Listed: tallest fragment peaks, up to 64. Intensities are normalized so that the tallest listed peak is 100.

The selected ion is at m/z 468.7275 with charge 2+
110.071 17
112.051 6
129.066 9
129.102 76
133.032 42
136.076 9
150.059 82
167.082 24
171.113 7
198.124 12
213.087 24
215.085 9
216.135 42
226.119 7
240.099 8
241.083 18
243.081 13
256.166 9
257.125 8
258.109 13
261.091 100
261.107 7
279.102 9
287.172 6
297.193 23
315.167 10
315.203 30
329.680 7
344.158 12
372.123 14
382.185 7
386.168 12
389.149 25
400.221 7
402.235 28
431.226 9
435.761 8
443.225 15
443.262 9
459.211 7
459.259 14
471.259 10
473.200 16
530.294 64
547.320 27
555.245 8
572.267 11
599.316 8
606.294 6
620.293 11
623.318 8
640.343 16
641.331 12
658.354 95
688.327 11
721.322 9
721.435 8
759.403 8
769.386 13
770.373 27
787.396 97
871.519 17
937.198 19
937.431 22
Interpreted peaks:
150.059	y1+
279.102	y2+
721.322	y7+
216.135	b2+
315.203	b3+
402.235	b4+
459.259	b5+
530.294	b6+
658.354	b7+
329.680	b7++
787.396	b8+
261.091	y2-H2O+
389.149	y3-H2O+
198.124	b2-H2O+
297.193	b3-H2O+
640.343	b7-H2O+
641.331	b7-NH3+
769.386	b8-H2O+
770.373	b8-NH3+
759.403	a8+
129.066	int(GA)
240.099	int(QE-H2O)
257.125	int(GAQ)
258.109	int(QE)
315.167	int(VSGA)
344.158	int(SGAQ)
386.168	int(GAQE)
Top candidate: SKVSGAQEM [near certain]
Theoretical neutral mass: 935.4382 Da
Intensity explained: 59%
Cleavages seen: 7 of 8
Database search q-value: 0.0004
From protein: Perilipin-3 (PLIN3, O60664)
Taxon: Homo sapiens

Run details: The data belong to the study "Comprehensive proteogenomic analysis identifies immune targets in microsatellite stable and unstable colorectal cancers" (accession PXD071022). Species: Homo sapiens. Sample details: material: primary tumor tissue (colon); clinical group: colorectal adenocarcinoma; extract: HLA class I peptides (W6/32 immunoprecipitation). The workflow contained no protease digestion step. Instrument used: Orbitrap Ascend.